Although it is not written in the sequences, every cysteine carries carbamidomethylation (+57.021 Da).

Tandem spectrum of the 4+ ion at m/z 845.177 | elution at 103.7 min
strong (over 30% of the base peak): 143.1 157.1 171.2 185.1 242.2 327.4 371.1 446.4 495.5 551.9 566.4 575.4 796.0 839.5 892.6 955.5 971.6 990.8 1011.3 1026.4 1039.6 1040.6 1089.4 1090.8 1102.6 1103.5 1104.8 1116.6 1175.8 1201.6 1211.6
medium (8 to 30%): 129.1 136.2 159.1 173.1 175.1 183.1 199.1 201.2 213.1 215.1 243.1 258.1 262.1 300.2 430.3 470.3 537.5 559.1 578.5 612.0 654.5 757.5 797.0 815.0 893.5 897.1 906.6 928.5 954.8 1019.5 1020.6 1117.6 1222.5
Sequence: GEHLEPGDGPIVVGIDDSPAAEHALAAALELADK
Probability correct: 90%
Chemical formula: C147H233N39O52
Bonds covered: 14 of 33
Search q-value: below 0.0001
Protein: Universal stress protein family protein (MSMEG_5733, A0R478)
Observed mass: 3376.679 Da
Residues whose order the peaks leave open: G1-E5, P6-G9, P19-E22, H23-L29, L31-K34
Fragment assignments: 446.4 (y4+), 575.4 (y5+), 612.0 (y12++), 796.0 (y16++), 839.5 (y17++), 897.1 (y18++), 954.8 (y19++), 1011.3 (y20++), 1039.6 (y21++), 1089.4 (y22++), 566.4 (b5+), 892.6 (b9+), 495.5 (b10++), 1102.6 (b11+), 551.9 (b11++), 1201.6 (b12+), 129.1 (y1-H2O+), 159.1 (a2+), 893.5 (b9+ iso1), 1103.5 (b11+ iso1)

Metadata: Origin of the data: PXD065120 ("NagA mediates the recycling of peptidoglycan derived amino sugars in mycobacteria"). The sample originates from Mycolicibacterium smegmatis. Sample details: material: whole cells; medium: Middlebrook 7H9; time: mid-exponential phase (OD600 0.8); genotype: nagA deletion mutant. The protease here was trypsin. Which instrument? Orbitrap Fusion. MS2 resolution: low (0.5 m/z tolerance).